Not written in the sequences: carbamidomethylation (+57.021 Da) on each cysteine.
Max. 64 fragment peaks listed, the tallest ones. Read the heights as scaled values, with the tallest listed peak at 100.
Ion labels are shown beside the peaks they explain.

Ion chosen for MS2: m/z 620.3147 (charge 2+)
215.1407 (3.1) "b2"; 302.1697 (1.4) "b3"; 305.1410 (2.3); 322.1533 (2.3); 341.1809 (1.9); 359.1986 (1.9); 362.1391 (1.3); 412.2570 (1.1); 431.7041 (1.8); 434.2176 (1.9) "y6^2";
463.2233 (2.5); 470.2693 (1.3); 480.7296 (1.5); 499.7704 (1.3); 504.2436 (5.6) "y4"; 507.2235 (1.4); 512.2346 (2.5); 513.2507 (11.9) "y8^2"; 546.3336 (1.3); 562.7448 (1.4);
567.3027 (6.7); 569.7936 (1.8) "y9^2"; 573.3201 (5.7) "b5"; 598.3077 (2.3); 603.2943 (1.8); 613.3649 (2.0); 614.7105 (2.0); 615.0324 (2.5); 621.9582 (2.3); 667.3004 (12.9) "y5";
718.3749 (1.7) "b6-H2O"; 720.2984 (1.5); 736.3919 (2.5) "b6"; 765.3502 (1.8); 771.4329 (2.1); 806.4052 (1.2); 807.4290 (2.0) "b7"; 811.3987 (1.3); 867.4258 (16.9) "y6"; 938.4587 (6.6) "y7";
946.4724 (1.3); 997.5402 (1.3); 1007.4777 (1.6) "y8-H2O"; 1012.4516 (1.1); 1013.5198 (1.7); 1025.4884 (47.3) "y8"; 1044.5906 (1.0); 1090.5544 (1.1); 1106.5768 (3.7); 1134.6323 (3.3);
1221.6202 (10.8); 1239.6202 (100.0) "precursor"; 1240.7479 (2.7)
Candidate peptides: {"TISAK(+72.02)YAEER": "high, 90%"}
Elemental formula: C53H86N14O20 | Share of listed intensity explained: 73% | Bond coverage: 7 of 9 | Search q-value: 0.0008 | Source protein: Myosin-9 (Myh9, Q8VDD5) | Protein's organism: Mus musculus | Order not fixed by the main ion series: E8-R10

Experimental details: organism=Mus musculus. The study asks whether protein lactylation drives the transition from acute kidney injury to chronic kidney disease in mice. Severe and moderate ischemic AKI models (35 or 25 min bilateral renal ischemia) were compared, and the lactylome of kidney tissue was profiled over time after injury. Cleavage enzyme: trypsin. Instrument for these spectra: timsTOF Pro. Multiply charged fragments may be listed at their singly charged m/z, since the data were charge-deconvoluted.